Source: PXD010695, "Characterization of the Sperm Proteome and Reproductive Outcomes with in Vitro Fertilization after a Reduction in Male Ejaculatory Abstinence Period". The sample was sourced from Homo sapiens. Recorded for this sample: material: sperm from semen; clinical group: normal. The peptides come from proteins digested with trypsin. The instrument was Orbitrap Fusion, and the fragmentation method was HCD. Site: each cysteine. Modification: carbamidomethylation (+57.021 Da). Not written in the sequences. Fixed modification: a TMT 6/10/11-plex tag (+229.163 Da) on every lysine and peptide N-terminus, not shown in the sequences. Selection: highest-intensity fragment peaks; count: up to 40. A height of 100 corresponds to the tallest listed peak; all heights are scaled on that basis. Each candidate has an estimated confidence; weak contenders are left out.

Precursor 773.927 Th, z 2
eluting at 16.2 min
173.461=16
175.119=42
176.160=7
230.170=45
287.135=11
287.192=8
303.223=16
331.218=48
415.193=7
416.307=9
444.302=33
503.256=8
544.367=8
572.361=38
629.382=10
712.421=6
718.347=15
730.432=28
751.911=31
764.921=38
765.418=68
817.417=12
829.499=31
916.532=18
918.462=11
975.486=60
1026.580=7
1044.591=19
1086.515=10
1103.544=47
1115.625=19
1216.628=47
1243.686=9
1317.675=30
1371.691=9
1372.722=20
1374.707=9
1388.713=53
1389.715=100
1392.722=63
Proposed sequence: TLQGTVSQAQER [very high]
PTMs: only the fixed ones
Calculated monoisotopic mass: 1545.8314 Da
Intensity explained: 69%
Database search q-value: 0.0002
Order taken from the database: none
Peaks accounted for: y1 = 175.12; y4 = 503.26; y6 = 718.35; y7 = 817.42; y8 = 918.46; y9 = 975.49; y10 = 1103.54; y11 = 1216.63; b1 = 331.22; b2 = 444.30; b3 = 572.36; b4 = 629.38; b5 = 730.43; b6 = 829.50; b7 = 916.53; b8 = 1044.59; b9 = 1115.63; b10 = 1243.69; b11 = 1372.72; y2-NH3 = 287.14; y3-NH3 = 415.19; y10-NH3 = 1086.52; b5-H2O = 712.42; b8-H2O = 1026.58; a1 = 303.22; a2 = 416.31; a3 = 544.37; prec-H2O++ = 764.92; prec-NH3++ = 765.42; intact tag = 230.17